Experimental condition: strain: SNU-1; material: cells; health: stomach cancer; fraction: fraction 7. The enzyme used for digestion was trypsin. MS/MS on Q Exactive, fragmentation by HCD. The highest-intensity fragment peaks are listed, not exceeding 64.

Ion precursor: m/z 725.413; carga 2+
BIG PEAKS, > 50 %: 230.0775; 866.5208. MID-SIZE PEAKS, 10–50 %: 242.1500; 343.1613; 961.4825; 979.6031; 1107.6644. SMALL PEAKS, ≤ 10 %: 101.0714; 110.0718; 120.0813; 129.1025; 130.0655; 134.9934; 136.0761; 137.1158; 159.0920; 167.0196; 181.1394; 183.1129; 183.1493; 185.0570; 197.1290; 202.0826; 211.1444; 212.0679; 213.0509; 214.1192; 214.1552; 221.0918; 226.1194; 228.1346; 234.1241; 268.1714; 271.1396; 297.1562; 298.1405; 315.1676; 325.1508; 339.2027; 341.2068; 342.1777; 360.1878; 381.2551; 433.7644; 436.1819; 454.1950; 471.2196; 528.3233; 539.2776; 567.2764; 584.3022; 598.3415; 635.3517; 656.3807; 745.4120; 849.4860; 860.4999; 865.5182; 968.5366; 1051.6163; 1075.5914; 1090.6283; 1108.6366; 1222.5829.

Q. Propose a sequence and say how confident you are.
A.
1. DNLQLPLQFLSR[Label:13C(6)] | very high, 99%

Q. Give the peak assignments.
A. 866.5208 y7, 230.0775 b2, 979.6031 y8, 343.1613 b3, 1107.6644 y9, 242.1500 LQ internal, 471.2196 b4, 120.0813 Imm-F, 228.1346 NL internal, 101.0714 Imm-Q, 454.1950 b4-NH3, 181.1394 y1, 268.1714 y2, 325.1508 b3-H2O, 183.1493 LP-CO internal, 528.3233 y4, 213.0509 b2-NH3, 656.3807 y5, 433.7644 y7²⁺, 315.1676 a3, 202.0826 a2, 584.3022 b5, 339.2027 QLP internal, 1090.6283 y9-NH3, 211.1444 LP internal, 381.2551 y3, 849.4860 y7-NH3, 212.0679 b2-H2O, 567.2764 b5-NH3, 214.1552 LQ-CO internal